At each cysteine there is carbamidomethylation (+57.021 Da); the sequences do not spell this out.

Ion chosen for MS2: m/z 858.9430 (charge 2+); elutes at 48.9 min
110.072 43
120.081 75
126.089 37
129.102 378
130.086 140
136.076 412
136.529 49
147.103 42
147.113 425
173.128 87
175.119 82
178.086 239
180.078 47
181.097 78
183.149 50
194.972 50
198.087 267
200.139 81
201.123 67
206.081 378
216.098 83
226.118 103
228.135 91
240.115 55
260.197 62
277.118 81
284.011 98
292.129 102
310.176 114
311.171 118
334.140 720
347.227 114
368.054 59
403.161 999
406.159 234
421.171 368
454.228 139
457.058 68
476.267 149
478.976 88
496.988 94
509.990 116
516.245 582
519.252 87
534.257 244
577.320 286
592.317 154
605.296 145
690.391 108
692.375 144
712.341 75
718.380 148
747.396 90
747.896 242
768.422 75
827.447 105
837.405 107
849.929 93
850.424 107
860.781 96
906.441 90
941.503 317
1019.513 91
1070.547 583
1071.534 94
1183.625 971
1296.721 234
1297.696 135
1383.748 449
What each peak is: y1+ 147.113; y2+ 260.197; y3+ 347.227; y4+ 476.267; y5+ 577.320; y6+ 690.391; y7+ 827.447; y8+ 941.503; y9+ 1070.547; y10+ 1183.625; y10++ 592.317; y11+ 1296.721; y12+ 1383.748; y12++ 692.375; b1+ 206.081; b2+ 334.140; b3+ 421.171; b4+ 534.257; y1-H2O+ 129.102; y1-NH3+ 130.086; y13-H2O++ 747.396; y13-NH3++ 747.896; b3-H2O+ 403.161; b4-H2O+ 516.245; a1+ 178.086; precursor-H2O++ 849.929; precursor-NH3++ 850.424; internal SI-CO 173.128; internal QS-H2O 198.087; internal SI 201.123; internal QS 216.098; immonium H 110.072; immonium Y 136.076
Top hit: [Acetyl]-YQSILENHLTESIK (almost certain, 99%)
Error: -0.9 ppm
Intensity explained: 75%
Protein match: Ras-related protein Rab-7b (RAB7B, Q96AH8)
Location: 175-188
Species: Homo sapiens
Measured neutral mass: 1715.871 Da
Order not shown by the fragments: none

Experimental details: The sample material stems from Homo sapiens. Cleaved with trypsin. MS2 fragmentation method: HCD.